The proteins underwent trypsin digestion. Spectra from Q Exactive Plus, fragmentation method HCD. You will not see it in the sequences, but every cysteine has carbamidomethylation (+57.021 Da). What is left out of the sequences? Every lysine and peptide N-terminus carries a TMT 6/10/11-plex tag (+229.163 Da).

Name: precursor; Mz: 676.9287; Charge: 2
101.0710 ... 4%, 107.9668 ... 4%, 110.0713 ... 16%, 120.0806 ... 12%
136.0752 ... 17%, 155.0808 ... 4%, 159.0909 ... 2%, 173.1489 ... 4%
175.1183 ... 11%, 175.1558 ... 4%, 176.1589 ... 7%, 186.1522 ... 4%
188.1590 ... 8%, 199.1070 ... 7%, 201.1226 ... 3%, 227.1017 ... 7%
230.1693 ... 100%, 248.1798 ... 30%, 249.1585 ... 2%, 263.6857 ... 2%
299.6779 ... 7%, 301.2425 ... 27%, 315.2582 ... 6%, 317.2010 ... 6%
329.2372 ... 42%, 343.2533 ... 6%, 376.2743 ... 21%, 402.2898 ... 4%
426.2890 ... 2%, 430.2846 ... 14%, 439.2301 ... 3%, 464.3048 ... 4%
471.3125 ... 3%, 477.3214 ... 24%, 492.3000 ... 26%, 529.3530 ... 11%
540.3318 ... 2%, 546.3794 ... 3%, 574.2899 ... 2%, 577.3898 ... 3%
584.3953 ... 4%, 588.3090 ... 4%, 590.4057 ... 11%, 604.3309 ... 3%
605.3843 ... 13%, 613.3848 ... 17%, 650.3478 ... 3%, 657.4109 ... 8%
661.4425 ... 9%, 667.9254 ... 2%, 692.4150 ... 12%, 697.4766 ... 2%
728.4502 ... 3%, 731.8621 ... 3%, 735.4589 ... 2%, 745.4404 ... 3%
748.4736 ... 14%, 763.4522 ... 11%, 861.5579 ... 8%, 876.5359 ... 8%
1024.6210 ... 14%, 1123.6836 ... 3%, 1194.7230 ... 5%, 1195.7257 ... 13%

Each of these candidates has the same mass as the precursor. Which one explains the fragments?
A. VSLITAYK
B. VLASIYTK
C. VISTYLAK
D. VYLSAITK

Answer D: VYLSAITK.

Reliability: 99%
Labelled peaks: {"y1": 376.2743, "y2": 477.3214, "y3": 590.4057, "y4": 661.4425, "y5": 748.4736, "y6": 861.5579, "y7": 1024.6210, "b1": 329.2372, "b2": 492.3000, "b3": 605.3843, "b4": 692.4150, "b5": 763.4522, "b6": 876.5359, "b5-H2O": 745.4404, "a1": 301.2425, "a2": 464.3048, "a3": 577.3898, "a5": 735.4589, "precursor-H2O++": 667.9254, "int LS": 201.1226, "Y immonium": 136.0752, "whole tag": 230.1693}